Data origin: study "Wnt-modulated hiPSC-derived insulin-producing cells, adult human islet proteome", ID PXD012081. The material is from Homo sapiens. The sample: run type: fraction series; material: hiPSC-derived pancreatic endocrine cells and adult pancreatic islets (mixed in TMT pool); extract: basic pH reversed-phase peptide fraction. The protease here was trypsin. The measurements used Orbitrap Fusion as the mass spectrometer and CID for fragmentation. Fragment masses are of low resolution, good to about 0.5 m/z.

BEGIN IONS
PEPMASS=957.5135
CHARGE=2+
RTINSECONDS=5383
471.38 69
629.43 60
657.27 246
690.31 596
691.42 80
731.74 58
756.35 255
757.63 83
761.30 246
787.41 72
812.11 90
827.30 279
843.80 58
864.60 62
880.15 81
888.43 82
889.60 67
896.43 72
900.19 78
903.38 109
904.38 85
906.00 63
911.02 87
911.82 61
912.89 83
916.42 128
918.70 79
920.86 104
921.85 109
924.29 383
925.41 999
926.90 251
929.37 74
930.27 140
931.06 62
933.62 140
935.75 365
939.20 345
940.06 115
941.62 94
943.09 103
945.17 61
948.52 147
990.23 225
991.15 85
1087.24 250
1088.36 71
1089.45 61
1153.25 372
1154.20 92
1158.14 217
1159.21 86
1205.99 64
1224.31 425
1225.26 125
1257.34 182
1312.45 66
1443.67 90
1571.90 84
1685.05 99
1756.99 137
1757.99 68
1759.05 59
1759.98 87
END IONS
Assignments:
657.27,b4
690.31,y4
691.42,y4 isotope
756.35,b5
761.30,y5
827.30,b6
924.29,y6
948.52,prec-H2O 2+
990.23,b7
991.15,b7 isotope
1087.24,y7
1088.36,y7 isotope
1153.25,b8
1154.20,b8 isotope
1158.14,y8
1159.21,y8 isotope
1224.31,b9
1225.26,b9 isotope
1257.34,y9
1443.67,y11
Proposed peptide: [TMT6plex]-LQGEVAYYAPC[Carbamidomethyl]GK[TMT6plex] (confidence 99%)
Modified residues: a TMT 6/10/11-plex tag on the N-terminus, carbamidomethylation on C11 and a TMT 6/10/11-plex tag on K13
Backbone bonds with an ion: 7 of 12
Protein: Bromodomain adjacent to zinc finger domain protein 2B (BAZ2B, Q9UIF8)
Residues: 766-778
Precursor neutral mass: 1913.012 Da